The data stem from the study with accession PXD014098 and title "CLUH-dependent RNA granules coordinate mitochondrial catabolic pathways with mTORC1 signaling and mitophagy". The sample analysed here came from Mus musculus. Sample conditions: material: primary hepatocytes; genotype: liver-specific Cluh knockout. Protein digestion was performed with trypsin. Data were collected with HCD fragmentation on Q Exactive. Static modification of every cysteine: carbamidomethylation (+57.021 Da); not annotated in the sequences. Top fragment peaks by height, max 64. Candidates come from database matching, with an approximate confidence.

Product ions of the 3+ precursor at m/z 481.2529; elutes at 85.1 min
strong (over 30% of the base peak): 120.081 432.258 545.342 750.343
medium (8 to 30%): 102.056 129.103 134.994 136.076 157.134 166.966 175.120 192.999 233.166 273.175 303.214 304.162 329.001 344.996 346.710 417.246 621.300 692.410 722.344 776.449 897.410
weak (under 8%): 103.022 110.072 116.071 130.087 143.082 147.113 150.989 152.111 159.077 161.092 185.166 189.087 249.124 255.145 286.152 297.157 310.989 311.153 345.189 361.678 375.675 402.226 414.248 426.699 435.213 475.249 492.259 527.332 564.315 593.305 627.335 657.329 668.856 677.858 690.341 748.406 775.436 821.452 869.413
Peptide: STRFEEFLQ[+0.9840]RK - very strong, 98%
Calculated monoisotopic mass: 1440.7361 Da
Share of listed intensity explained: 70%
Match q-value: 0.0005
Neutral mass: 1440.737 Da
Residues whose order the peaks leave open: none
Ions assigned:
102.056 immonium E
120.081 immonium F
129.103 y1-H2O
130.087 y1-NH3
147.113 y1
152.111 y2++
161.092 a2
189.087 b2
273.175 y4++
286.152 int Q[+0.9840]R
303.214 y2
311.153 b5++
345.189 b3
346.710 y5++
375.675 b6++
402.226 y6-H2O++
414.248 y3-H2O
432.258 y3
475.249 precursor-H2O+++
492.259 b4
527.332 y4-H2O
545.342 y4
593.305 a5
621.300 b5
627.335 y9++
668.856 y10-H2O++
677.858 y10++
692.410 y5
722.344 a6
750.343 b6
821.452 y6
869.413 a7
897.410 b7